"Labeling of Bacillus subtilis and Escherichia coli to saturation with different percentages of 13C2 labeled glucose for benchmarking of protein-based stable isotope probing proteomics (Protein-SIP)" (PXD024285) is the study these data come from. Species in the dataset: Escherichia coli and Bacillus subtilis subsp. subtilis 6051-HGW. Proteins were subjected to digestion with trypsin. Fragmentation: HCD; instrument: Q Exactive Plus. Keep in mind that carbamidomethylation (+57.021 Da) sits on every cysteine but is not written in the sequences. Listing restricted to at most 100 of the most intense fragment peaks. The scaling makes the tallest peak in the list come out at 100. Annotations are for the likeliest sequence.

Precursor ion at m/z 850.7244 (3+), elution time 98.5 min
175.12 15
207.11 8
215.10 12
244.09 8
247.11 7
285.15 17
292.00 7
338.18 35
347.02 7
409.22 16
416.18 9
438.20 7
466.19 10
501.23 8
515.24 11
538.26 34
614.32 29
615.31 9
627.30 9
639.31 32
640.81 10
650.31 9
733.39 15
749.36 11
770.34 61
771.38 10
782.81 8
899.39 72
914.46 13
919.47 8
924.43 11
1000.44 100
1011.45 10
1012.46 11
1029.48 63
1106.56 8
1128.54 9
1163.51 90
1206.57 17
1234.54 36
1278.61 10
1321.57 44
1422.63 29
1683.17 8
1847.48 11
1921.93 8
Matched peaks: y1 = 175.12, y2 = 338.18, y3 = 409.22, y4 = 538.26, y5 = 639.31, y6 = 770.34, y7 = 899.39, y8 = 1000.44, y9 = 1163.51, y10 = 1234.54, y11 = 1321.57, y12 = 1422.63, b3 = 285.15, b5 = 501.23, b6 = 614.32, b9 = 914.46, b10 = 1029.48, b11 = 1128.54, b10-17 = 1012.46, int(VD) = 215.10, int(SNVD) = 416.18
Proposed peptide: QGVSELSNVDVTSAYTEMTEAYR
Conf.: 99%
Mods: none
Monoisotopic mass: 2549.1592 Da
Precursor error: -3.1 ppm
Explained intensity: 76%
Protein: Flagellar hook-basal body complex protein FlhO (flhO, P39752)
Species: Bacillus subtilis
Observed mass: 2549.151 Da
Stretches of unproven order: Q1-V3, S4-E5, S7-V9